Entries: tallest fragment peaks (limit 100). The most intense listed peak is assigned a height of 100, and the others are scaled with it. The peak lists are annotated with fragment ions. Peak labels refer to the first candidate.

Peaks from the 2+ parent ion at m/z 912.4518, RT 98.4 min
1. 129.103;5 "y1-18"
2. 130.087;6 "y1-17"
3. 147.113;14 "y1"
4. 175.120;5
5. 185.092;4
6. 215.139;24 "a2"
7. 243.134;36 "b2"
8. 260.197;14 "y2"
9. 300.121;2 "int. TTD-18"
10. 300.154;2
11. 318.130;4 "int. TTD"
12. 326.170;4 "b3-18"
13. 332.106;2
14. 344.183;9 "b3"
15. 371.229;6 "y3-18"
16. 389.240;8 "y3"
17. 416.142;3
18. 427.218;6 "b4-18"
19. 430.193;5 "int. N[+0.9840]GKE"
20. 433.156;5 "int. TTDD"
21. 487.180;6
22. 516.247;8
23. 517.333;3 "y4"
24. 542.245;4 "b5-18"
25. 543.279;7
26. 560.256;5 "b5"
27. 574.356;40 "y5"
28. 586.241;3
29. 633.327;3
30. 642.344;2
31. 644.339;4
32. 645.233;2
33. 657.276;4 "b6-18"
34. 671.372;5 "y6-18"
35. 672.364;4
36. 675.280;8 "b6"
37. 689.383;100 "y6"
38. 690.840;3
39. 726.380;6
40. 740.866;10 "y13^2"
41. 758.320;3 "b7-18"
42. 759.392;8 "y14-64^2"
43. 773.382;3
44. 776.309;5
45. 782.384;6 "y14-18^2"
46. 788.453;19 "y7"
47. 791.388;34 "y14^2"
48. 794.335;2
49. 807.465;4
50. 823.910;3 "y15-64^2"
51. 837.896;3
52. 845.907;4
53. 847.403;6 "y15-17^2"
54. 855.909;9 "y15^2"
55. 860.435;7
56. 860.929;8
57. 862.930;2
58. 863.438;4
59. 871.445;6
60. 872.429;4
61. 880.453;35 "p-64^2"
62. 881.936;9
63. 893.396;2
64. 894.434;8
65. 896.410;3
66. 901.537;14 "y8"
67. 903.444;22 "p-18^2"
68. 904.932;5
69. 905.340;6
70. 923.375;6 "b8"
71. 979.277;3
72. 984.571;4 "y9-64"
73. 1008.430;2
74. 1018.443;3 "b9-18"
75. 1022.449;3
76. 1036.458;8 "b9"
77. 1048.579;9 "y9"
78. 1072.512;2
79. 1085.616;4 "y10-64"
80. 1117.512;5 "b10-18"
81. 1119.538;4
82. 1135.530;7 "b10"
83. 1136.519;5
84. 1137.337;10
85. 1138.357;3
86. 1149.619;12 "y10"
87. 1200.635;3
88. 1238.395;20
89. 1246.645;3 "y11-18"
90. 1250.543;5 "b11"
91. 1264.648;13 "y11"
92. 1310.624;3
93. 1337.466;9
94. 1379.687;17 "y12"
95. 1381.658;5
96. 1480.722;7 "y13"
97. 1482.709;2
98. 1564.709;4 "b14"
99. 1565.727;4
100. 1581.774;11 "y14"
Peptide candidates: {"IETTDDTM[+15.9949]LVN[+0.9840]GKEIK": "near certain, 99%"}
Modifications: oxidation on M8 and deamidation on N11 | Chemical formula: C76H130N18O31S | Monoisotopic mass: 1822.8870 Da | Bonds covered: 15 of 15 | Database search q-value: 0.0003 | Measured neutral mass: 1822.889 Da | Residues the ladder does not order: none

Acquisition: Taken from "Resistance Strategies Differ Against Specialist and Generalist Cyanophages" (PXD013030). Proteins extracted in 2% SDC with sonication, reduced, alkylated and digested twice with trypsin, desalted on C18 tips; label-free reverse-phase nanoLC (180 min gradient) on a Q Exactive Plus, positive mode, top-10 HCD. Conditions of this sample: organism: Synechococcus; treatment: cyanophage infection. Cleaved with trypsin. The technique used to fragment the peptides was HCD.